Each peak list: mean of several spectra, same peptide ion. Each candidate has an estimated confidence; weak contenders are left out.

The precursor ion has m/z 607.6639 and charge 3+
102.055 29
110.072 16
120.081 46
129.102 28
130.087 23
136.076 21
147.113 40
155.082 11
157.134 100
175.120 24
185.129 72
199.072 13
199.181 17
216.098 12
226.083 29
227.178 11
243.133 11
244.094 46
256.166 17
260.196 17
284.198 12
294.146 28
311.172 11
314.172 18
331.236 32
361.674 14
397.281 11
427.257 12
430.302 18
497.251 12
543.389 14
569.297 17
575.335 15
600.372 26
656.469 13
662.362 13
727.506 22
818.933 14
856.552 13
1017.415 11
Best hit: ALALLSDEGLSLPGISVK, carrying a potassium ion in place of a proton (+37.956 Da) at an undetermined site
Reliability: 90%
Protein match: Protein YecM (yecM, P52007)
Matched peaks: y1 (147.11), y6 (600.37), y11 2+ (569.30), y16 2+ (818.93), b2 (185.13), b3 (256.17), y1-H2O (129.10), y1-NH3 (130.09), a2 (157.13)

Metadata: Organism of origin: Escherichia coli. MS2 fragmentation method: HCD.